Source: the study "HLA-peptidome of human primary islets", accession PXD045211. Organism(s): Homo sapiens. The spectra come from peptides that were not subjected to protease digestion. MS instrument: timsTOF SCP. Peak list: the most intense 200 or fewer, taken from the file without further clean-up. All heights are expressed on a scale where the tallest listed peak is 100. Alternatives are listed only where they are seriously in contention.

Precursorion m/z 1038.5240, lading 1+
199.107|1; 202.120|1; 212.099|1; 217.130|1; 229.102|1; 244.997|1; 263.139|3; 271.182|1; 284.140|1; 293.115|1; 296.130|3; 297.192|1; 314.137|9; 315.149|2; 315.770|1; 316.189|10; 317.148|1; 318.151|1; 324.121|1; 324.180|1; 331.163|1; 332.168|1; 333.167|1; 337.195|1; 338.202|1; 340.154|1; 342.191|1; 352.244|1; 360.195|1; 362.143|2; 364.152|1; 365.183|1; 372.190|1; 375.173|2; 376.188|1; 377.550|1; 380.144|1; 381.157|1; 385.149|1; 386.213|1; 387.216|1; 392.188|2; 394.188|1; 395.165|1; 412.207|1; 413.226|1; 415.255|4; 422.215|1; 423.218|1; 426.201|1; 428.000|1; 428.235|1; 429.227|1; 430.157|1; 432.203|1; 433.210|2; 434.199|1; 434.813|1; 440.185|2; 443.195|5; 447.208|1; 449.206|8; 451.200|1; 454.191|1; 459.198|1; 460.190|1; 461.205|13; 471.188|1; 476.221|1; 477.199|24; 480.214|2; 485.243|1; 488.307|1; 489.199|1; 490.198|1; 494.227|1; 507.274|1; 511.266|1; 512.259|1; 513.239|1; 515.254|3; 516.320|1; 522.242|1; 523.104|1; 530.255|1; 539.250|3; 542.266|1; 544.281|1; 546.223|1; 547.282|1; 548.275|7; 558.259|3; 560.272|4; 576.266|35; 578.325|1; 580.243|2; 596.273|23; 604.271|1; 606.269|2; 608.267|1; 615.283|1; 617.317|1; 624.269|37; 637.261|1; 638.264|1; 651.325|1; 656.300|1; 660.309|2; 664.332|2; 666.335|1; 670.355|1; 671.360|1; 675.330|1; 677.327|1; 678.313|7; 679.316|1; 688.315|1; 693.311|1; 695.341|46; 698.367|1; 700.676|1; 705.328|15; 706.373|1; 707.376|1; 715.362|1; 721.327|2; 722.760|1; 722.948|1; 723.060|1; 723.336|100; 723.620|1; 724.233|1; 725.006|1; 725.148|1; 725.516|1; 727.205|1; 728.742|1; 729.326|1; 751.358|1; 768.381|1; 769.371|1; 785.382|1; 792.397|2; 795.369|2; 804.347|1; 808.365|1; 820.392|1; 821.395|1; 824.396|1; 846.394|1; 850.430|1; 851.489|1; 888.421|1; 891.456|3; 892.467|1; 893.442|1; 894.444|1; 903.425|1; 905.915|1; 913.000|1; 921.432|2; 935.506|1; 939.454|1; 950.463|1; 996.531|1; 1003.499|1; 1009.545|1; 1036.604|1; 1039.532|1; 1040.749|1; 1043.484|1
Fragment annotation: y3 +PTV at 316.189, y4 +V at 415.255, y5 +Y at 578.325, y8 +PSE at 891.456, b4 at 461.205, b5 +Y at 624.269, b6 +V at 723.336, b7 +P at 820.392, b8 +T at 921.432, b4-H2O at 443.195, b5-H2O at 606.269, b6-H2O at 705.328, b8-H2O at 903.425, a2 at 217.130, a4 at 433.210, a5 at 596.273, a6 at 695.341, a7 at 792.397, a8 at 893.442, internal PT at 199.107, internal YV at 263.139, internal EY at 293.115, internal PSE-H2O at 296.130, internal PSE at 314.137, internal YVP at 360.195, internal SEY at 380.144, internal EYV at 392.188, internal PSEY at 477.199, internal PSEYV at 576.266, b7 iso1 at 821.395, y8 iso1 at 892.467
Candidates:
1. FPSEYVPTV, almost certain
Molecular formula: C50H71N9O15
Precursor error: +9.4 ppm
Bonds covered: 6 of 8
Taxon: Homo sapiens
Order taken from the database: P2-E4